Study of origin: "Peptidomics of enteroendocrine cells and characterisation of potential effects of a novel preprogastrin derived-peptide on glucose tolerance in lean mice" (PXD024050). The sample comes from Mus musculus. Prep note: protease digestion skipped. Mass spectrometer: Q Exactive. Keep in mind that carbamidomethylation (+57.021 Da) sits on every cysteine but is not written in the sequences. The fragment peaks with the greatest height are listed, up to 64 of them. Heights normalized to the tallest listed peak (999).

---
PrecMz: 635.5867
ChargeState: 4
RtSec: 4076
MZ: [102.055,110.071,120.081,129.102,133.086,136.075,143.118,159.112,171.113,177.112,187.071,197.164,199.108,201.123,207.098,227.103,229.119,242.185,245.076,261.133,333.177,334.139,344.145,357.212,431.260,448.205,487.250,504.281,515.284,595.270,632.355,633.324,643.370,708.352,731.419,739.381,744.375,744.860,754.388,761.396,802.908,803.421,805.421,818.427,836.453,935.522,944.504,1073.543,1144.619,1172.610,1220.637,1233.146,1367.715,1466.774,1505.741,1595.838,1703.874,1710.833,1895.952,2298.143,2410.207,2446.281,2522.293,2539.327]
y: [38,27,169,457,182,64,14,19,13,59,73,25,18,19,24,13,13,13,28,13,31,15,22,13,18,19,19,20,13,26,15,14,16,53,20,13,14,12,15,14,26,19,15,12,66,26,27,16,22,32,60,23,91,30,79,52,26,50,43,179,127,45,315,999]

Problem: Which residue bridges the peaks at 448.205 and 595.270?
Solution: A difference of 147.065 is observed; it matches phenylalanine (F), residue mass 147.068.

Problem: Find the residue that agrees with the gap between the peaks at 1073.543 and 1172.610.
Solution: With a residue mass of 99.068, valine (V) matches the gap of 99.067.

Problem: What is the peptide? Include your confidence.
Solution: KIDASKSVDEVFGEVVKIFDKEG
Match probability: 99%

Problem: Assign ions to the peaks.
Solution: imm. E at 102.055, imm. F at 120.081, y2-H2O at 187.071, b2 at 242.185, y3 at 333.177, FGE internal at 334.139, VDE internal at 344.145, b3 at 357.212, y4 at 448.205, KIFD internal at 504.281, b5 at 515.284, y5 at 595.270, b6 at 643.370, y6 at 708.352, b14-H2O^2 at 744.375, b14-NH3^2 at 744.860, b15^2 at 802.908, y7-H2O at 818.427, y7 at 836.453, y8 at 935.522, b9 at 944.504, b10 at 1073.543, a11 at 1144.619, b11 at 1172.610, y11 at 1220.637, y12 at 1367.715, y13 at 1466.774, b14 at 1505.741, y14 at 1595.838, b16 at 1703.874, y15 at 1710.833, y21 at 2298.143, b22-H2O at 2446.281, prec at 2539.327